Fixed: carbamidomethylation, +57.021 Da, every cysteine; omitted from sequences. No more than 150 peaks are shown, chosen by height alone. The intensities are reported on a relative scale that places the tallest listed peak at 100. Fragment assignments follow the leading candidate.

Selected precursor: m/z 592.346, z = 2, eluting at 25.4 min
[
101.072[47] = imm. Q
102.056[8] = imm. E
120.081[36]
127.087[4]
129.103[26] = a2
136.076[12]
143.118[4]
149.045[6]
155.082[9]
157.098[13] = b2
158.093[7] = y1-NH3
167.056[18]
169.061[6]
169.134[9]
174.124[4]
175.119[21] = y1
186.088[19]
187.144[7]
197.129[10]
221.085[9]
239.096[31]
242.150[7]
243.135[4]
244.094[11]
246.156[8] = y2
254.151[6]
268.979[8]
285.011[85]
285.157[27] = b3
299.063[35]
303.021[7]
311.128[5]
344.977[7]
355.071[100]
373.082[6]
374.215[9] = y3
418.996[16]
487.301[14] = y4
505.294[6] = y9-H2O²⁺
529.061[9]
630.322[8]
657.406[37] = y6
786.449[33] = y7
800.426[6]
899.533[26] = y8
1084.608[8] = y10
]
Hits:
1. VGQLEGLLQAR	secure
PTMs: none
Formula: C51H90N16O16
Calculated monoisotopic mass: 1182.6721 Da
Species: Equus caballus
Observed mass: 1182.677 Da
Residues the ladder does not order: G6-L7

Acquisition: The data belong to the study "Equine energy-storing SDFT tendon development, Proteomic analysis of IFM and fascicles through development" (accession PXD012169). This sample is of Equus caballus origin. Recorded for this sample: material: superficial digital flexor tendon interfascicular matrix; time: foetus (6-9 months gestation). Enzyme used for proteolysis: trypsin. Data acquired on Q Exactive.